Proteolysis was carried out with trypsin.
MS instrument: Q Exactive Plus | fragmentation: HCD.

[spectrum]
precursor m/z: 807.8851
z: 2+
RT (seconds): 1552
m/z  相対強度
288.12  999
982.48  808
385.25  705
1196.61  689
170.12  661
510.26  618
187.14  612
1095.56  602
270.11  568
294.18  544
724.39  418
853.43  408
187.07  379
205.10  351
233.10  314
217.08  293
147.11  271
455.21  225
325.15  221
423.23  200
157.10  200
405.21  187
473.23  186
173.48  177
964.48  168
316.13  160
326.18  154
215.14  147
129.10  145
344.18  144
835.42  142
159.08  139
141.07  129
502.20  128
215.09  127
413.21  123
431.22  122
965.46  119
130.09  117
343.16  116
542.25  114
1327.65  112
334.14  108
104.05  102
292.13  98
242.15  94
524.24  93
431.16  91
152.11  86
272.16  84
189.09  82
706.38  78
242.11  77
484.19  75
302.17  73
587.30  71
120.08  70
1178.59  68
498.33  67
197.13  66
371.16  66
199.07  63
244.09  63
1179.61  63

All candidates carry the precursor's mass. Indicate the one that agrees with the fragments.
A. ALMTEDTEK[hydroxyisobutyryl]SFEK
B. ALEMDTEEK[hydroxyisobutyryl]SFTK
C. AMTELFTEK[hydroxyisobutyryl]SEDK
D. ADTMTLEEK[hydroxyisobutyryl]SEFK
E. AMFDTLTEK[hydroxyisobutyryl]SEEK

ADTMTLEEK[hydroxyisobutyryl]SEFK, option D.

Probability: 0.90
Peak assignments: 104.05 = M immonium, 120.08 = F immonium, 129.10 = y1-H2O, 130.09 = y1-NH3, 147.11 = y1, 159.08 = a2, 187.07 = b2, 187.14 = internal TL-CO, 189.09 = internal DT-CO, 197.13 = internal TL-H2O, 199.07 = internal DT-H2O, 205.10 = internal TM-CO, 215.09 = internal TM-H2O, 215.14 = internal TL, 217.08 = internal DT, 233.10 = internal TM, 270.11 = b3-H2O, 288.12 = b3, 294.18 = y2, 302.17 = internal K[hydroxyisobutyryl]S, 316.13 = internal TMT-H2O, 334.14 = internal TMT, 344.18 = internal EK[hydroxyisobutyryl], 405.21 = y3-H2O, 413.21 = internal EK[hydroxyisobutyryl]S-H2O, 423.23 = y3, 431.22 = internal EK[hydroxyisobutyryl]S, 455.21 = internal EEK[hydroxyisobutyryl]-H2O, 473.23 = internal EEK[hydroxyisobutyryl], 502.20 = b5-H2O, 510.26 = y4, 706.38 = y5-H2O, 724.39 = y5, 835.42 = y6-H2O, 853.43 = y6, 982.48 = y7, 1095.56 = y8, 1178.59 = y9-H2O, 1196.61 = y9, 1327.65 = y10